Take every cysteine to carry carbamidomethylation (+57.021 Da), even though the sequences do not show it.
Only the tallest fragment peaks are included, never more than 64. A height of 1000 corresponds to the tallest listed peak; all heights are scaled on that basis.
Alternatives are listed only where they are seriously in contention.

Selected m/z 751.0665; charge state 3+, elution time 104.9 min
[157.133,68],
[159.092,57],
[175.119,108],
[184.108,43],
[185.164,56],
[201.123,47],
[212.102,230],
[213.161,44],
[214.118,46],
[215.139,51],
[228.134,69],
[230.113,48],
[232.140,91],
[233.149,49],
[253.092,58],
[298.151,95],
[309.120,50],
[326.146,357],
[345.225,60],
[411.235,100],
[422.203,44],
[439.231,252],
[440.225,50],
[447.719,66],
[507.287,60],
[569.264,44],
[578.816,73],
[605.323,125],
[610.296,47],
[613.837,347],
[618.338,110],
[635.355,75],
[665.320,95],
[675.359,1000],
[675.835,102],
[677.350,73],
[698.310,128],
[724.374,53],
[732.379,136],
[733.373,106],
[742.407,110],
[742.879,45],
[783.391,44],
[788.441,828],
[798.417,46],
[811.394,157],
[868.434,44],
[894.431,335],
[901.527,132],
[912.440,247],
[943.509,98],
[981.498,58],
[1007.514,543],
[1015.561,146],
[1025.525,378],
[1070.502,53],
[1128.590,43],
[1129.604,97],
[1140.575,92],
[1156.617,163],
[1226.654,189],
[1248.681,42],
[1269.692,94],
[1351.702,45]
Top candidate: TQTTHELTIPNNLIGCIIGR (confident, 99%)
Molecular formula: C96H163N29O31S
Monoisotopic mass: 2250.1791 Da
Mass error: -0.6 ppm
Bonds covered: 15 of 19
Species: Cricetulus griseus
Specificity: one end was not made by the enzyme
Stretches of unproven order: T1-Q2, T3-H5, C16-I17
Interpreted peaks:
- 175.119: y1
- 212.102: b2-H2O
- 215.139: internal LT
- 228.134: internal NL
- 230.113: b2
- 232.140: y2
- 326.146: internal PNN
- 345.225: y3
- 439.231: internal IPNN
- 447.719: b8-H2O²⁺
- 569.264: b5
- 605.323: y11-NH3²⁺
- 610.296: b11-NH3²⁺
- 613.837: y11²⁺
- 618.338: y5
- 675.359: y6
- 675.835: b12²⁺
- 698.310: b6
- 732.379: b13²⁺
- 788.441: y7
- 811.394: b7
- 894.431: b8-H2O
- 901.527: y8
- 912.440: b8
- 1007.514: b9-H2O
- 1015.561: y9
- 1025.525: b9
- 1129.604: y10
- 1226.654: y11

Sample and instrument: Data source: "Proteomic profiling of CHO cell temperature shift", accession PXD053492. Biological source: Cricetulus griseus. Sample details: strain: CHO-K1 (monoclonal antibody producing); material: cells; medium: SFM-II; treatment: temperature shift to 31 °C. Cleavage enzyme: trypsin. MS/MS on Orbitrap Eclipse, fragmentation by HCD.